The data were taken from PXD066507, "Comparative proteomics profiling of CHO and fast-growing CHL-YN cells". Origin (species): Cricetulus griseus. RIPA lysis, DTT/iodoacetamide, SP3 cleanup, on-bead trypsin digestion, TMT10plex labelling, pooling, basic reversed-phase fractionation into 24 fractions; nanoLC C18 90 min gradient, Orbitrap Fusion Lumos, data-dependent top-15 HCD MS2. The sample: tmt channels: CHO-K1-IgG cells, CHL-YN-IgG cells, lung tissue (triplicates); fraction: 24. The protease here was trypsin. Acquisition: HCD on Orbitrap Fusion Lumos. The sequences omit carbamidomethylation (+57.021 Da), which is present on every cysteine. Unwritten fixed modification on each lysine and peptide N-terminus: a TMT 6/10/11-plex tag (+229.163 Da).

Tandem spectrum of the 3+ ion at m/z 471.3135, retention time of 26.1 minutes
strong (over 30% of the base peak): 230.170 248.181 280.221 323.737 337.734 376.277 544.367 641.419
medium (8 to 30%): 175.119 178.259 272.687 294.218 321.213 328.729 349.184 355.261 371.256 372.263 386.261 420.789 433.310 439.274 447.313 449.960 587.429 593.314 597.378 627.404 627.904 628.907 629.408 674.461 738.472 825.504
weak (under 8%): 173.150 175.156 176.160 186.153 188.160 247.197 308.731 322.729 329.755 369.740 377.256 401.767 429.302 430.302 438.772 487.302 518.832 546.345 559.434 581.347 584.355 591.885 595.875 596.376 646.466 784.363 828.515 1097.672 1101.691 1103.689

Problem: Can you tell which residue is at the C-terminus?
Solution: The residue is lysine (K).

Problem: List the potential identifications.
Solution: KSPPPAK
Confidence: 0.99

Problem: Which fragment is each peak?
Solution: {"230.17": "cleaved tag", "272.69": "y3^2", "294.22": "b1^2", "321.21": "y4^2", "328.73": "b2-H2O^2", "337.73": "b2^2", "369.74": "y5^2", "376.28": "y1", "377.26": "b3-H2O^2", "386.26": "b3^2", "429.30": "y2-H2O", "447.31": "y2", "518.83": "b6^2", "544.37": "y3", "559.43": "a1", "587.43": "b1", "641.42": "y4", "646.47": "a2", "674.46": "b2", "738.47": "y5", "825.50": "y6"}

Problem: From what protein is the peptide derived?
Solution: NAD-dependent protein deacetylase (Sirt2, A0A8C2MXH6), residues 371 to 377 (other genes whose proteins hold it: 2).

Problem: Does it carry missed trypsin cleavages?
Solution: Yes: after K1 (1 in all).